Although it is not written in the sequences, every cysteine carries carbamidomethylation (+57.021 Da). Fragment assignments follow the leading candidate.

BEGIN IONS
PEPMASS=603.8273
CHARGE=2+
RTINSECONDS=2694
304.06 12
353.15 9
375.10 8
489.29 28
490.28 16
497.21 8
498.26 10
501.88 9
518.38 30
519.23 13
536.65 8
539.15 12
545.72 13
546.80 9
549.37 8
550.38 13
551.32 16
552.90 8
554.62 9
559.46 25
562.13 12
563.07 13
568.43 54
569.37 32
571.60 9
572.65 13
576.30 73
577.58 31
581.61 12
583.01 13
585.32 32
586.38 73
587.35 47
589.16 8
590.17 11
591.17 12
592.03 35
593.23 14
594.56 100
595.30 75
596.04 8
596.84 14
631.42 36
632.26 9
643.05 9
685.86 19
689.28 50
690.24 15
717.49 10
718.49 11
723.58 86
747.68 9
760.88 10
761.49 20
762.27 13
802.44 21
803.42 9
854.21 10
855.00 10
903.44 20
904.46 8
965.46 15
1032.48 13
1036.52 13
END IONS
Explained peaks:
ion	m/z
y2 +ER	304.06
y3 +A	375.10
y4 +N	489.29
y5 +S	576.30
y6 +L	689.28
y7 +L	802.44
y8 +Y	965.46
y9 +A	1036.52
y10²⁺ +V	568.43
b5	518.38
b6 +L	631.42
b7 +S	718.49
b9 +NA	903.44
b10 +E	1032.48
precursor-H2O²⁺	594.56
b5+i	519.23
b6+i	632.26
y6+i	690.24
y7+i	803.42
b9+i	904.46
Candidate: AVAYLLSNAER - 99%
Modifications: none
Theoretical neutral mass: 1205.6404 Da
Mass error: -0.3 ppm
Explained intensity: 39%

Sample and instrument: Digestion enzyme: trypsin. Fragmentation mode: CID. Low-resolution MS/MS; allow 0.5 m/z on fragment masses.